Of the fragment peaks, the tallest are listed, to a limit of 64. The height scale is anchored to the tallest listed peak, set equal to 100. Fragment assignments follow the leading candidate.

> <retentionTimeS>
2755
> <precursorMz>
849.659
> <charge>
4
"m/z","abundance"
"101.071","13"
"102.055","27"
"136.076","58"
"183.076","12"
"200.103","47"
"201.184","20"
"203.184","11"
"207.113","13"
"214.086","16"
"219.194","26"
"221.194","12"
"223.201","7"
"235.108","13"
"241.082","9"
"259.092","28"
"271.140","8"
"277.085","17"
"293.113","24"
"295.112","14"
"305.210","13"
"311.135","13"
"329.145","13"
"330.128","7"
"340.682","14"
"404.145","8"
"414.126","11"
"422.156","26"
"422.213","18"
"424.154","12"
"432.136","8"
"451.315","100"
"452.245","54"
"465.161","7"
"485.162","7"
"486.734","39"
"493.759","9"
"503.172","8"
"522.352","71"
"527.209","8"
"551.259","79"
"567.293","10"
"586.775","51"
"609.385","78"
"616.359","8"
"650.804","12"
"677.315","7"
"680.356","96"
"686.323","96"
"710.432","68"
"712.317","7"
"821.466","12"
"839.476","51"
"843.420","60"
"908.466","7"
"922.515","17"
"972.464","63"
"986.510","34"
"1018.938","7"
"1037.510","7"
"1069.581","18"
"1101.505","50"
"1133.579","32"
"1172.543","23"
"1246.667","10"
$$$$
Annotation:
ion	m/z
y1	451.315
y2	522.352
y3	609.385
y4	710.432
y5	839.476
y6	986.510
y6(2+)	493.759
y7	1133.579
y7(2+)	567.293
y8	1246.667
b1	452.245
b3	680.356
b4	843.420
b5	972.464
b6	1101.505
b7	1172.543
y5-H2O	821.466
y6-CH4SO	922.515
y7-CH4SO	1069.581
b3-CH4SO	616.359
b5-CH4SO	908.466
b6-CH4SO	1037.510
internal AQ	200.103
internal AY-CO	207.113
internal AY	235.108
internal EE-H2O	241.082
internal EE	259.092
internal AQA	271.140
internal M[+15.9949]E	277.085
internal EY	293.113
internal FM[+15.9949]	295.112
internal EAQ-H2O	311.135
internal EAQ	329.145
internal EEA	330.128
internal EYE-H2O	404.145
internal EYE	422.156
internal FM[+15.9949]E	424.154
internal DDNS	432.136
internal YADD	465.161
imm. Q	101.071
imm. E	102.055
imm. Y	136.076
intact tag	305.210
Suggested sequence: [+304.2054]-M[+15.9949]VEYEEAQAYADDNSLLFM[+15.9949]ETSAK[+304.2054]
Reliability: 99%
Chemical formula: C133[13C]14H227N33[15N]2O52S2
Calculated mass: 3394.6046 Da
Backbone bonds with an ion: 14 of 23
Measured neutral mass: 3394.607 Da
Residues the ladder does not order: V2-E3, Q8-L16

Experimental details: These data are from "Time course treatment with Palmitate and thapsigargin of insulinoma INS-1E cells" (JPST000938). This one is from Rattus rattus. Conditions of this sample: material: INS-1E insulinoma cells; strain: INS-1E. Digestion protease: trypsin. Mass spectrometer: LTQ Orbitrap Velos. Fragmentation method: HCD.